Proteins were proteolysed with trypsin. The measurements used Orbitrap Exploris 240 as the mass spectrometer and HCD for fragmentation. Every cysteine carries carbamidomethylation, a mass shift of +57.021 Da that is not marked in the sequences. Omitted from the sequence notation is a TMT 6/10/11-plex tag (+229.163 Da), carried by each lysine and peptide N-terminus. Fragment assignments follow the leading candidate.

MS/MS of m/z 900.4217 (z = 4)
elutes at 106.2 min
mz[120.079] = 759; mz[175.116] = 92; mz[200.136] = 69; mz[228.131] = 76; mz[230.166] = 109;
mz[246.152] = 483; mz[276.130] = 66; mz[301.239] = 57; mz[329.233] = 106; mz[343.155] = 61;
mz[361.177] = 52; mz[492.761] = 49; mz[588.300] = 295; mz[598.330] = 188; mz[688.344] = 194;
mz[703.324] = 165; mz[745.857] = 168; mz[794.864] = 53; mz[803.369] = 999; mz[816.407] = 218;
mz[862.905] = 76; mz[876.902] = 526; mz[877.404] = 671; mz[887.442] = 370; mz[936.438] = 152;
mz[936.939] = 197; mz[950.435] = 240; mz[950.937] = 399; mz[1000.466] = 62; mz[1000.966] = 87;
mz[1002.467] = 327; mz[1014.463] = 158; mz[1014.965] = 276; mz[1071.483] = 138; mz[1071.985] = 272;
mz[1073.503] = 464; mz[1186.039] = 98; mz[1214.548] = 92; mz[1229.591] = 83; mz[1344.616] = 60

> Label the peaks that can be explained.
120.079 [immonium F]; 175.116 [y1]; 200.136 [int NL-CO]; 228.131 [int NL]; 230.166 [intact tag]; 246.152 [y2]; 276.130 [int FQ]; 301.239 [a1]; 329.233 [b1]; 343.155 [int NLD]; 361.177 [y3]; 492.761 [b7 2+]; 588.300 [y5]; 598.330 [b4]; 688.344 [b10 2+]; 703.324 [y6]; 745.857 [b11 2+]; 794.864 [b12-NH3 2+]; 803.369 [b12 2+]; 816.407 [y7]; 876.902 [b13 2+]; 877.404 [b13 2+ isotope]; 887.442 [y8]; 950.435 [b14 2+]; 950.937 [b14 2+ isotope]; 1002.467 [y9]; 1014.463 [b15 2+]; 1014.965 [b15 2+ isotope]; 1071.483 [b16 2+]; 1071.985 [b16 2+ isotope]; 1073.503 [y10]; 1229.591 [y12]; 1344.616 [y13]

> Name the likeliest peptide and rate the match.
1) VGPDTERIYDDDFFQNLDGVAN(deam)ALDNIDAR - high, 99%